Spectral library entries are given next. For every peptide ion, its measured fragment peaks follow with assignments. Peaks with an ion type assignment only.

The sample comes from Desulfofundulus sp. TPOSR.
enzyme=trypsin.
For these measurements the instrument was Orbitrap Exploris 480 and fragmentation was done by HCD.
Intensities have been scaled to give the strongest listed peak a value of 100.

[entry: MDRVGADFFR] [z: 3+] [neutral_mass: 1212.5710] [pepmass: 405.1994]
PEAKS
104.053[46.1%] [immonium M]
112.087[2.0%] [immonium R-NH3]
120.081[24.0%] [immonium F]
158.093[3.2%] [y1-NH3]
175.119[14.6%] [y1]
235.134[1.6%] [y3²⁺]
272.135[3.3%] [internal DR]
305.163[4.1%] [y2-NH3]
322.189[21.3%] [y2]
403.176[6.4%] [b3]
428.227[2.3%] [internal DRVG]
469.257[36.1%] [y3]
475.749[2.8%] [y8-NH3²⁺]
484.261[29.8%] [y8²⁺]
502.251[1.4%] [b4]
532.770[6.3%] [y9-H2O²⁺]
533.263[5.7%] [y9-NH3²⁺]
541.775[100.0%] [y9²⁺]
559.268[9.8%] [b5]
584.285[22.4%] [y4]
655.328[3.9%] [y5]
712.344[12.6%] [y6]
745.333[8.8%] [b7]
811.412[6.2%] [y7]
END
Conf.: very high, 99%

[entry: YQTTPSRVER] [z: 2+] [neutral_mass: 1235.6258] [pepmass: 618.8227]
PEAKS
112.087[7.3%] [immonium R-NH3]
136.076[71.3%] [immonium Y]
175.120[100.0%] [y1]
185.093[9.9%] [internal PS]
275.103[20.4%] [b2-NH3]
292.130[60.0%] [b2]
372.214[13.4%] [y6²⁺]
375.164[6.6%] [b3-H2O]
393.177[11.7%] [b3]
403.232[9.9%] [y3]
422.741[12.4%] [y7²⁺]
473.263[16.6%] [y8²⁺]
528.772[7.6%] [y9-NH3²⁺]
537.292[23.8%] [y9²⁺]
609.819[60.0%] [prec-H2O²⁺]
726.390[72.7%] [y6-NH3]
743.419[24.5%] [y6]
827.441[32.3%] [y7-NH3]
928.488[76.1%] [y8-NH3]
945.521[22.1%] [y8]
1034.526[15.5%] [a9]
1062.526[67.1%] [b9]
END
Conf.: very high, 99%

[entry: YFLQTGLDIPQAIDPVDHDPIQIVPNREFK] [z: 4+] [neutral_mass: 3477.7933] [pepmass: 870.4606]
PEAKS
120.081[12.9%] [immonium F]
129.103[7.4%] [y1-H2O]
136.076[26.1%] [immonium Y]
226.119[24.9%] [internal PQ]
242.152[19.9%] [internal LQ]
283.145[72.4%] [a2]
286.142[16.7%] [internal GLD]
297.158[15.1%] [internal PQA]
311.140[67.1%] [b2]
387.190[27.6%] [internal TGLD]
424.227[15.0%] [b3]
525.269[37.9%] [internal PQAID]
552.286[7.2%] [b4]
564.240[7.5%] [internal PVDHD]
565.822[7.9%] [y9²⁺]
635.338[11.5%] [y16³⁺]
670.891[12.3%] [y11²⁺]
790.424[64.8%] [y6]
796.934[13.2%] [y13²⁺]
806.421[7.6%] [b7-NH3]
810.099[55.4%] [y21³⁺]
854.455[7.2%] [y14²⁺]
889.482[14.5%] [y7]
938.468[14.1%] [b8]
952.510[73.8%] [y16²⁺]
1002.557[14.8%] [y8]
1010.024[35.3%] [y17²⁺]
1051.552[14.1%] [b9]
1066.572[17.1%] [y18²⁺]
1102.097[34.3%] [y19²⁺]
1130.621[7.1%] [y9]
1131.634[9.9%] [y9 iso1]
1214.640[100.0%] [y21²⁺]
1271.168[8.7%] [y22²⁺]
1328.704[6.9%] [y23²⁺]
1340.769[27.0%] [y11]
END
Conf.: very high, 99%

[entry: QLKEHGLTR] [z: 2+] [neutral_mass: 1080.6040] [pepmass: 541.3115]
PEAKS
175.120[5.1%] [y1]
214.156[8.6%] [a2]
224.141[7.3%] [b2-H2O]
242.151[2.1%] [b2]
276.168[2.3%] [y2]
292.171[1.5%] [y5²⁺]
352.234[2.2%] [b3-H2O]
420.740[10.2%] [y7²⁺]
446.274[13.5%] [y4]
477.282[4.6%] [y8²⁺]
481.278[1.4%] [b4-H2O]
482.263[6.1%] [b4-NH3]
499.294[1.0%] [b4]
532.306[65.3%] [prec-H2O²⁺]
532.801[100.0%] [prec-NH3²⁺]
583.333[24.1%] [y5]
619.327[3.4%] [b5-NH3]
694.366[1.4%] [y6-H2O]
695.356[1.1%] [y6-NH3]
712.376[21.2%] [y6]
789.424[1.3%] [b7-NH3]
840.473[24.8%] [y7]
890.483[1.0%] [b8-NH3]
953.553[1.4%] [y8]
END
Conf.: very high, 99%